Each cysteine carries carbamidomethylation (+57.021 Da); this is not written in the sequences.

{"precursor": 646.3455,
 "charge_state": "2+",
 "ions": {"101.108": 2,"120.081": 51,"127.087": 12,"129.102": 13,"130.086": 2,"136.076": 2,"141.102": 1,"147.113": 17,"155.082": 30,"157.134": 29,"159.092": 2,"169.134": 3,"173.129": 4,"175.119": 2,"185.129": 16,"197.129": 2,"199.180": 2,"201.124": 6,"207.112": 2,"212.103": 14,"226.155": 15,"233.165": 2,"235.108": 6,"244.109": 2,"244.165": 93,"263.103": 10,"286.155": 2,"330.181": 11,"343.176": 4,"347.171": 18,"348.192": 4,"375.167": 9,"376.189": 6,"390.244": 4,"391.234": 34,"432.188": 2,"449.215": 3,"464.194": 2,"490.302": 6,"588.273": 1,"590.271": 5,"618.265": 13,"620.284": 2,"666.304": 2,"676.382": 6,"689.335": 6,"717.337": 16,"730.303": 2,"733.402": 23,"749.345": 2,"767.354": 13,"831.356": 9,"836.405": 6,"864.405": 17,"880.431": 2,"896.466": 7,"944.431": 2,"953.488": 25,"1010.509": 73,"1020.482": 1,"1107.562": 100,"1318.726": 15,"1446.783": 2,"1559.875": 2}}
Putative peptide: LAPGGYGWVFPK
Probability: 0.99
Next best: none
PTMs: none; Elemental formula: C65H90N14O14; Theoretical neutral mass: 1290.6761 Da; Precursor error: +0.3 ppm; Intensity explained: 76%; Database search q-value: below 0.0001
Peaks accounted for: {"1107.562": "y10", "244.165": "y2", "1010.509": "y9", "120.081": "imm(F)", "391.234": "y3", "155.082": "internal-PG", "157.134": "a2", "953.488": "y8", "733.402": "y6", "147.113": "y1", "185.129": "b2", "226.155": "y2-H2O", "212.103": "internal-PGG", "618.265": "internal-PGGYGW", "129.102": "y1-H2O", "127.087": "internal-PG-CO", "375.167": "internal-PGGY", "896.466": "y7", "676.382": "y5", "490.302": "y4", "343.176": "internal-GWV", "432.188": "internal-PGGYG", "130.086": "y1-NH3", "136.076": "imm(Y)", "244.109": "internal-GW", "464.194": "internal-GYGW", "286.155": "internal-WV", "101.108": "imm(K)", "159.092": "imm(W)"}

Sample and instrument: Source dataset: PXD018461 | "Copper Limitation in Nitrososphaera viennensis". Material from Nitrososphaera viennensis EN76 was analysed. Conditions of this sample: strain: EN76; material: cells; treatment: copper limitation (TETA chelator); time: 13 days; extract: TRIzol protein extract. Cleavage enzyme: trypsin. Spectra from Q Exactive Plus. Where isotope peaks gave a fragment's charge, it was converted to its singly charged m/z.